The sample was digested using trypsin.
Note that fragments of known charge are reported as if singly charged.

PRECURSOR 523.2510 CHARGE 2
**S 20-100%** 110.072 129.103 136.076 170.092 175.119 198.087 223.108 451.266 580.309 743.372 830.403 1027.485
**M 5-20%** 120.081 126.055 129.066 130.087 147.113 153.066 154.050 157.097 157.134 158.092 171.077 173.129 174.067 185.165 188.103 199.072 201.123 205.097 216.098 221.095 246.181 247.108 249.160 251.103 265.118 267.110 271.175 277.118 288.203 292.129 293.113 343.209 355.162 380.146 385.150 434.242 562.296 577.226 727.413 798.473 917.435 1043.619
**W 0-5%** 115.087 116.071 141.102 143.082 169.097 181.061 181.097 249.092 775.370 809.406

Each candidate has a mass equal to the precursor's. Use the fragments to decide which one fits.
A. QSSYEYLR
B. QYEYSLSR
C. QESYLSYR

A
For the b and y ions, the match counts are 8 for A, 3 for B and 2 for C.

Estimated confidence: confident, 99%
Interpreted peaks: 175.119 (y1 +R); 288.203 (y2 +L); 451.266 (y3 +Y); 580.309 (y4 +E); 743.372 (y5 +Y); 830.403 (y6 +S); 917.435 (y7 +S); 216.098 (b2 +QS); 158.092 (y1-NH3); 271.175 (y2-NH3); 434.242 (y3-NH3); 562.296 (y4-H2O); 198.087 (b2-H2O); 199.072 (b2-NH3); 577.226 (b5-H2O); 188.103 (a2); 223.108 (int SY-CO); 251.103 (int SY); 265.118 (int YE-CO); 293.113 (int YE); 380.146 (int SYE); 136.076 (imm. Y)